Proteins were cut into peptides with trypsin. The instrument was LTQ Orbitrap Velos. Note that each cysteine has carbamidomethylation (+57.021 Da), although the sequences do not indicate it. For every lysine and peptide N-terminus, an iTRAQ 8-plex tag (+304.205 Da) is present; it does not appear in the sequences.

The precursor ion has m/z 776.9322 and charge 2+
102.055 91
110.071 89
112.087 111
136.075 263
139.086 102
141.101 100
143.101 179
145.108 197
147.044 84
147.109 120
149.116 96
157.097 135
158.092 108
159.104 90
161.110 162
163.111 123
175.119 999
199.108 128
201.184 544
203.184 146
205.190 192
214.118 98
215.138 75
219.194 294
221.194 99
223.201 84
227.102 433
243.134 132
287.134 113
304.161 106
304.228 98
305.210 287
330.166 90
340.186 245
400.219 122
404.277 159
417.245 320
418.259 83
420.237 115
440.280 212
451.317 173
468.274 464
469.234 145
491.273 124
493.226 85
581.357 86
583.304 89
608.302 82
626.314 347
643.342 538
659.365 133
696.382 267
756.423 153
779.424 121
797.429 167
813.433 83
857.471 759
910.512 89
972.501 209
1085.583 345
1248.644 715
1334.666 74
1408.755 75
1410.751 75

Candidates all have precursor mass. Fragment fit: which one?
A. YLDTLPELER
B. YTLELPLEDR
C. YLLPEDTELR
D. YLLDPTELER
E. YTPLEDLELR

A: YLDTLPELER.

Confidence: 99%
Peak identities:
ion	m/z
y1	175.119
y2	304.161
y3	417.245
y5	643.342
y6	756.423
y7	857.471
y8	972.501
y9	1085.583
b1	468.274
b2	581.357
b3	696.382
b4	797.429
b5	910.512
y1-17	158.092
y2-17	287.134
y3-17	400.219
y5-17	626.314
y7-18^2	420.237
b4-18	779.424
a1	440.280
internal PE-28	199.108
internal TL	215.138
internal PE	227.102
internal EL	243.134
internal LDT	330.166
internal LPE	340.186
imm(E)	102.055
imm(R-17)	112.087
imm(Y)	136.075
whole tag	305.210